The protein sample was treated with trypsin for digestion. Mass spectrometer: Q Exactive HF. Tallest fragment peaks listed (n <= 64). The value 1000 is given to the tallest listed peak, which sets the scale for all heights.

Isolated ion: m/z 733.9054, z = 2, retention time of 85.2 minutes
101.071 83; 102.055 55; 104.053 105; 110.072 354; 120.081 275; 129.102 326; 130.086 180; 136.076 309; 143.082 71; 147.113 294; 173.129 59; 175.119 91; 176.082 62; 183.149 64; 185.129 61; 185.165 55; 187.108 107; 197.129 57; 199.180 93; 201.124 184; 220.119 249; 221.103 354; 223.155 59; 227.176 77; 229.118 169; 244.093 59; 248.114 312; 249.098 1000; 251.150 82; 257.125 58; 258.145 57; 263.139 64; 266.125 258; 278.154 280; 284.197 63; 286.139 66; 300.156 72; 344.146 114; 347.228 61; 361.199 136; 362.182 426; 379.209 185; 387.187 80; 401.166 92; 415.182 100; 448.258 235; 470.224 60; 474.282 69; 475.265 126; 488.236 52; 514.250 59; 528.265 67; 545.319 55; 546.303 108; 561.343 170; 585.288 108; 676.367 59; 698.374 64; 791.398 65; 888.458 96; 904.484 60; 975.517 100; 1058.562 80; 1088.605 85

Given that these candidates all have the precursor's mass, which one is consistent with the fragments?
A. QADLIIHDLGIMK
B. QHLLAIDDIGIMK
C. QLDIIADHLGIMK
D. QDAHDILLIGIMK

B, i.e. QHLLAIDDIGIMK. Count of matched b and y ions: 5 for A, 11 for B, 4 for C and 5 for D.

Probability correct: 99%
Annotated peaks: y(1)+ = 147.113; y(2)+ = 278.154; y(4)+ = 448.258; y(5)+ = 561.343; y(6)+ = 676.367; y(7)+ = 791.398; y(8)+ = 904.484; y(9)+ = 975.517; y(10)+ = 1088.605; b(2)+ = 266.125; b(3)+ = 379.209; y(1)-H2O+ = 129.102; y(1)-NH3+ = 130.086; b(2)-H2O+ = 248.114; b(2)-NH3+ = 249.098; b(3)-H2O+ = 361.199; b(3)-NH3+ = 362.182; b(4)-H2O+ = 474.282; b(4)-NH3+ = 475.265; b(5)-H2O+ = 545.319; b(5)-NH3+ = 546.303; b(8)-H2O+ = 888.458; b(10)-H2O+ = 1058.562; a(1)+ = 101.071; internal-LA = 185.129; internal-LL-CO = 199.180; internal-ID-CO = 201.124; internal-HL-CO = 223.155; internal-LL = 227.176; internal-ID = 229.118; internal-HL = 251.150; internal-IGI = 284.197; internal-DIG = 286.139; internal-AID = 300.156; internal-IDD = 344.146; internal-DDIG = 401.166; internal-AIDD = 415.182; M immonium = 104.053; H immonium = 110.072